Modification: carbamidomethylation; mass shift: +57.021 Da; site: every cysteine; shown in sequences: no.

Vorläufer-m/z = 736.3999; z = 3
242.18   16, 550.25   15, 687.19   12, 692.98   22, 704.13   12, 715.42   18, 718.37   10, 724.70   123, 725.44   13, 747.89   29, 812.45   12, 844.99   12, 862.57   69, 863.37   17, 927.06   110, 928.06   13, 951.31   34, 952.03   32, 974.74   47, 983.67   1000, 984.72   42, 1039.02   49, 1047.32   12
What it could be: {"LQLETEIE[+14.0157]ALKEELLFM[+15.9949]K": "10%", "LQLETEIEALKEE[+14.0157]LLFM[+15.9949]K": "10%", "LQLETEIEALKE[+14.0157]ELLFM[+15.9949]K": "10%", "LQLETE[+14.0157]IEALKEELLFM[+15.9949]K": "5%", "something else": "65%"}
Positional isomers that this scan does not fully resolve.
Observed mass: 2206.178 Da
Fragment ions under the best match:
747.89: y12 2+
862.57: y14 2+
927.06: y15 2+
983.67: y16 2+
242.18: b2
974.74: y16-H2O 2+

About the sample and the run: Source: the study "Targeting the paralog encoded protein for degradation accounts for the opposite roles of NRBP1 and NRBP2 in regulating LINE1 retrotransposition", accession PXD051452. The sample under study is from Homo sapiens. Proteins were subjected to digestion with trypsin. Fragment masses are of low resolution, good to about 0.5 m/z.